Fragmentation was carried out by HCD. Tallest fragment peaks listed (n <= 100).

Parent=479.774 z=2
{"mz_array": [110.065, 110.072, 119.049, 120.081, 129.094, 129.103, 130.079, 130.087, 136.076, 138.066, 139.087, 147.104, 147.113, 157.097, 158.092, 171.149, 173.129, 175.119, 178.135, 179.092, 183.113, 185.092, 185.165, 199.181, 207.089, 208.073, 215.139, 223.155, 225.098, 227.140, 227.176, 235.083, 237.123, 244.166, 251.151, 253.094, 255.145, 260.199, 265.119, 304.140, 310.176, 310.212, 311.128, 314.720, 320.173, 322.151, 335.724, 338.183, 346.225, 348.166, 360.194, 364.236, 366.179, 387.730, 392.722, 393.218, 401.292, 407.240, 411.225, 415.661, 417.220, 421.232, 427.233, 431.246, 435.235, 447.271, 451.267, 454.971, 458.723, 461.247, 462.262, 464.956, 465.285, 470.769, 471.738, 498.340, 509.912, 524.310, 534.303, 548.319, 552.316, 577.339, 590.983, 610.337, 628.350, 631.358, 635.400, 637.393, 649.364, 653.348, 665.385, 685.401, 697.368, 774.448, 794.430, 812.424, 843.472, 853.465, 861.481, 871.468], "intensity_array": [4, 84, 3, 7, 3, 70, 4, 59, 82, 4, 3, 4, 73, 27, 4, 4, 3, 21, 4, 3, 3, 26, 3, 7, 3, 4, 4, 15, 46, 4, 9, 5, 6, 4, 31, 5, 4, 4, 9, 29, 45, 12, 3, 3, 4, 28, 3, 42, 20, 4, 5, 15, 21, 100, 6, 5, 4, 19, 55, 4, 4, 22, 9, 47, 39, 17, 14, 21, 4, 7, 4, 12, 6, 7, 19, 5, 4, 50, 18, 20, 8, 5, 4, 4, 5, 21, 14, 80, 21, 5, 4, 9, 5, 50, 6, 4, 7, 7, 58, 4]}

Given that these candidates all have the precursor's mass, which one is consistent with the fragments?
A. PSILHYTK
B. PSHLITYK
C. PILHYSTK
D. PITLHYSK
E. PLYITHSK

B (PSHLITYK). Compare the matched b and y ions: 9 for A, 15 for B, 4 for C, 4 for D and 4 for E.

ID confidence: 99%
Peak assignments:
110.07,imm(H)
129.10,y(1)-H2O
130.09,y(1)-NH3
136.08,imm(Y)
147.11,y(1)
157.10,a(2)
185.09,b(2)
199.18,internal-LI-CO
207.09,internal-SH-H2O
215.14,internal-IT
223.16,internal-HL-CO
225.10,internal-SH
227.18,internal-LI
237.12,internal-TY-CO
251.15,internal-HL
265.12,internal-TY
304.14,b(3)-H2O
310.18,y(2)
320.17,internal-SHL-H2O
322.15,b(3)
338.18,internal-SHL
364.24,internal-HLI
387.73,y(6) 2+
393.22,y(3)-H2O
407.24,a(4)
411.23,y(3)
417.22,b(4)-H2O
431.25,y(7) 2+
435.24,b(4)
451.27,internal-SHLI
465.29,internal-HLIT
470.77,precursor-H2O 2+
524.31,y(4)
548.32,b(5)
631.36,b(6)-H2O
637.39,y(5)
649.36,b(6)
774.45,y(6)
794.43,b(7)-H2O
812.42,b(7)
843.47,y(7)-H2O
861.48,y(7)